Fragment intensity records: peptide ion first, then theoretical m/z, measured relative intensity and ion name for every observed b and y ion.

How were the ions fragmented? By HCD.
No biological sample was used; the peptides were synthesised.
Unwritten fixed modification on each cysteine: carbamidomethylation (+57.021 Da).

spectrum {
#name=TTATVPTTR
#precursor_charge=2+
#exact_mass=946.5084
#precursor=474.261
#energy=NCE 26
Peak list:
[474.267,100] (y4)
[745.420,13] (y7)
[674.383,5] (y6)
[203.103,4] (b2)
[573.336,3] (y5)
[175.119,2] (y1)
[375.187,1] (b4)
[274.140,1] (b3)
[377.214,1] (y3)
}

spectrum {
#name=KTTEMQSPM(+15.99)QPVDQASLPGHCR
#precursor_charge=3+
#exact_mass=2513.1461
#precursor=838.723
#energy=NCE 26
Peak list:
[626.283,100] (y5)
[1140.521,45] (y10)
[826.399,45] (y7)
[806.371,44] (b7)
[806.372,44] (y14²⁺)
[1178.518,39] (b10)
[668.825,38] (y12²⁺)
[313.645,30] (y5²⁺)
[898.414,30] (y16²⁺)
[897.436,30] (y8)
[854.898,22] (y15²⁺)
[1336.643,22] (y12)
[844.885,19] (b15²⁺)
[1025.495,15] (y9)
[719.339,14] (b6)
[1050.459,14] (b9)
[589.763,14] (b10²⁺)
[1374.639,10] (b12)
[638.289,9] (b11²⁺)
[591.281,9] (b5)
[1239.590,8] (y11)
[687.823,8] (b12²⁺)
[809.366,7] (b14²⁺)
[370.187,7] (y6²⁺)
[1143.009,7] (y20²⁺)
[335.150,7] (y2)
[944.943,7] (b17²⁺)
[449.222,6] (y8²⁺)
}

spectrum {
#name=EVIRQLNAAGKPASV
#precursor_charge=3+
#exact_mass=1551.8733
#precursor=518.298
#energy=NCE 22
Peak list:
[558.325,100] (y6)
[629.362,55] (y7)
[662.888,47] (y13²⁺)
[700.399,34] (y8)
[462.767,28] (b8²⁺)
[814.442,18] (y9)
[427.248,17] (b7²⁺)
[606.346,17] (y12²⁺)
[373.208,14] (y4)
[229.118,12] (b2)
[315.184,11] (y7²⁺)
[350.703,10] (y8²⁺)
[118.086,8] (y1)
[739.446,7] (b6)
[407.725,7] (y9²⁺)
[205.118,6] (y2)
[498.285,5] (b9²⁺)
[626.362,5] (b5)
[370.227,4] (b6²⁺)
[853.489,4] (b7)
[501.303,4] (y5)
[718.404,3] (b14²⁺)
[924.526,3] (b8)
[313.685,2] (b5²⁺)
[712.423,2] (y14²⁺)
[464.267,2] (y10²⁺)
[342.202,1] (b3)
[674.888,1] (b13²⁺)
[528.296,1] (y11²⁺)
[279.666,1] (y6²⁺)
[995.563,1] (b9)
[526.796,1] (b10²⁺)
[276.155,1] (y3)
}

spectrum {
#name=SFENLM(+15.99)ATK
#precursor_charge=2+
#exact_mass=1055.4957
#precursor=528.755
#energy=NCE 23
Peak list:
[822.403,100] (y7)
[235.108,70] (b2)
[693.360,36] (y6)
[485.239,21] (y8²⁺)
[466.233,18] (y4)
[364.150,13] (b3)
[319.198,12] (y3)
[579.317,11] (y5)
[147.113,10] (y1)
[248.160,9] (y2)
[411.705,8] (y7²⁺)
[591.277,5] (b5)
[478.193,4] (b4)
[910.398,3] (b8)
[738.313,2] (b6)
[809.350,1] (b7)
[969.471,1] (y8)
}